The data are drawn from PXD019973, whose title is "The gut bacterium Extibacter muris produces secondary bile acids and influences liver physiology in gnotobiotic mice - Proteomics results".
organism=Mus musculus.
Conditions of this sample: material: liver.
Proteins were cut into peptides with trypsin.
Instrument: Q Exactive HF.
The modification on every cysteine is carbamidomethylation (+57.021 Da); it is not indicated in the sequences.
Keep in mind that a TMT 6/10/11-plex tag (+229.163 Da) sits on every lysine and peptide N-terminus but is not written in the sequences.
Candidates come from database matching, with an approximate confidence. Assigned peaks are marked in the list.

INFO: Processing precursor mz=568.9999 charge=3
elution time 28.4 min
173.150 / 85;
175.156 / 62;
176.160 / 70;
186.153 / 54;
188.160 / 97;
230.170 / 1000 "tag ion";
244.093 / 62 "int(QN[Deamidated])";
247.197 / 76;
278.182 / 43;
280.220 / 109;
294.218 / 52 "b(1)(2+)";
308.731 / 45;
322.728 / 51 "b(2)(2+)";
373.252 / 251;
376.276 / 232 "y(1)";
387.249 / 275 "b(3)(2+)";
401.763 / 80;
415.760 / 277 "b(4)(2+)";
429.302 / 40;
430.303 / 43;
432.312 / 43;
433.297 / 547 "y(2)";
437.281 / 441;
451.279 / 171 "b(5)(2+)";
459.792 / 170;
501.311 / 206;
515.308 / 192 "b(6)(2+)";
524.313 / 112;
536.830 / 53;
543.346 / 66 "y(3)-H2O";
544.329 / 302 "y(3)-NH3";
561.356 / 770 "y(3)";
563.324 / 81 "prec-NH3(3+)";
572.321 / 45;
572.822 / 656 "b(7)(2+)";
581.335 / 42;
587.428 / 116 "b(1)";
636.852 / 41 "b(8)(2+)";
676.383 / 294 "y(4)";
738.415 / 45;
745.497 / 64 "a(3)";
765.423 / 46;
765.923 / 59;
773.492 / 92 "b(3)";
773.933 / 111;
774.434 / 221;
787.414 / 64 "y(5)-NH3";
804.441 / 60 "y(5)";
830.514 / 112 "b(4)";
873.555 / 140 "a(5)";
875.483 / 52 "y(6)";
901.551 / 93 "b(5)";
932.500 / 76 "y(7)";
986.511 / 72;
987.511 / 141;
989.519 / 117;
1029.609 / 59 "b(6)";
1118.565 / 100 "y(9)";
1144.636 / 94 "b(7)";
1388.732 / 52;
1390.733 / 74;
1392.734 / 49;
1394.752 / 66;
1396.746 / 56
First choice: KGEGAQN[Deamidated]QGK 0.99
Chemical formula: C64[13C]12H128N17[15N]3O23; Calculated monoisotopic mass: 1703.9775 Da; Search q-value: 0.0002; Source protein: Ribosome-binding protein 1 (Rrbp1, Q99PL5); Species: Mus musculus; Observed mass: 1703.978 Da